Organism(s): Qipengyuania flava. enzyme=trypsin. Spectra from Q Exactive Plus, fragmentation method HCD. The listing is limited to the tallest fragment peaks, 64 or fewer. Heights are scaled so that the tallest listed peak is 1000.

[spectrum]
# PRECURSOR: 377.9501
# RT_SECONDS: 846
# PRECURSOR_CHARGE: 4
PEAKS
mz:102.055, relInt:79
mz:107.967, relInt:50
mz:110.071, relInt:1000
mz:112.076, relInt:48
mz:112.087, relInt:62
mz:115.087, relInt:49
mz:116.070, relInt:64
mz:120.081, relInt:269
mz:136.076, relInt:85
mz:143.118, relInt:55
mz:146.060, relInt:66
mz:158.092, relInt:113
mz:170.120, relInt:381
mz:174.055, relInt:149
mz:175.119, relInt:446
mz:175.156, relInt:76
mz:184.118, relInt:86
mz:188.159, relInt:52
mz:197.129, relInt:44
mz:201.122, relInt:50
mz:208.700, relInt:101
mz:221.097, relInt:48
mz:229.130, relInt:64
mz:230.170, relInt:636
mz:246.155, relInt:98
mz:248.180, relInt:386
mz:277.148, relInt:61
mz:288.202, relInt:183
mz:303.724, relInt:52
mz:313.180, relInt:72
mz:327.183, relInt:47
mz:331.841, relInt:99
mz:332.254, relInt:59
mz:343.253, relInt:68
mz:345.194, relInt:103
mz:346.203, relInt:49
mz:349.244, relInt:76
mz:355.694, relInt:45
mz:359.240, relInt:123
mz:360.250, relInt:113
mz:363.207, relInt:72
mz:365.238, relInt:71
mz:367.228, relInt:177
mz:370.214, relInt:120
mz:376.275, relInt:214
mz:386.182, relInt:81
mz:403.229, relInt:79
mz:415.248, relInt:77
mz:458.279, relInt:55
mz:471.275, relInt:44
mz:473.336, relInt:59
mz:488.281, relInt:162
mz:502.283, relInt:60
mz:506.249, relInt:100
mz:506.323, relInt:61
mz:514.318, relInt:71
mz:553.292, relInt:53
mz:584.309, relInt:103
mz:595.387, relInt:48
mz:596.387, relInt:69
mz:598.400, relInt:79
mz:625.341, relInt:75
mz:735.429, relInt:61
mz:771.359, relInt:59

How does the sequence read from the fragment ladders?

Precursor m/z 377.9501 at 4+ works out to 1507.771 Da neutral mass.

y ions, from the C-terminus, starting at water plus a proton (19.018):
y1 175.119: +156.101 = R
y2 246.155: +71.036 = A
y3 359.240: +113.085 = L/I
y4 488.281: +129.041 = E
y5 625.341: +137.060 = H
Going from the last y ion to the whole peptide (MH+): 883.44 = a stretch of undetermined residues

The b ions, taken from the N-terminus, build up from a proton (1.007):
b1 367.228: +366.221 = H with the terminal +229.16
b 553.292: +186.064 = possibly W, or A + D, or E + G (order not shown)
b 771.359: +218.067 = possibly A + M(+15.99), or M + S (order not shown)

Across the two ladders, b 771.359 to the complement of y 625.341: 113.09 = L/I

These steps get as far as [TMT6plex]-H[186.064][218.067]LHELAR, leaving the gaps open. Each L may be isoleucine.

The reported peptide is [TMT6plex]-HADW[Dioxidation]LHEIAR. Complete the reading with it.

Gap 186.064 -> AD (186.064)
Gap 218.067 -> W[Dioxidation] (218.069)
Its calculated mass is 1507.773 Da, and the precursor gives 1507.771.

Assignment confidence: 0.90
Ion assignments: 110.071: imm(H); 230.170: intact tag; 175.119: y1; 367.228: b1; 488.281: y4; 359.240: y3; 158.092: y1-17; 246.155: y2; 184.118: b1^2+; 386.182: b4^2+; 102.055: imm(E); 625.341: y5; 229.130: y2-17; 112.087: imm(R-17); 277.148: b3^2+; 771.359: b4; 553.292: b3